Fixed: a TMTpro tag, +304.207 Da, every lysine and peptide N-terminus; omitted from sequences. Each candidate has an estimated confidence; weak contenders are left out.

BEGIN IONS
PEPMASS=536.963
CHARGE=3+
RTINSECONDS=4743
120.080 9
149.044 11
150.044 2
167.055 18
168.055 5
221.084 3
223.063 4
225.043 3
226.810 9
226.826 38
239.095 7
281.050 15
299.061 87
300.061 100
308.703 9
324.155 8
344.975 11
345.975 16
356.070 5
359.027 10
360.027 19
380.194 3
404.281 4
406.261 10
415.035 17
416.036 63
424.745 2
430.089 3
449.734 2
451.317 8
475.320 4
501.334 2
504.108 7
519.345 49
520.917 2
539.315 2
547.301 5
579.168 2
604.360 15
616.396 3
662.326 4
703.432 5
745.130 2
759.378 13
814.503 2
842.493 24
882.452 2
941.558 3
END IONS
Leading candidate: VAEVFPDMIQR (prob. 0.90)
Mods: only the fixed ones | Molecular formula: C66[13C]7H118N16[15N]2O20S | Calculated monoisotopic mass: 1607.8666 Da | Observed mass: 1607.867 Da
Ion assignments: 547.301 -> y4, 662.326 -> y5, 759.378 -> y6, 380.194 -> y6^2, 404.281 -> b1, 475.320 -> b2, 604.360 -> b3, 703.432 -> b4, 120.080 -> imm. F

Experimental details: The enzyme used for digestion was trypsin. The instrument in this experiment was Orbitrap Fusion Lumos.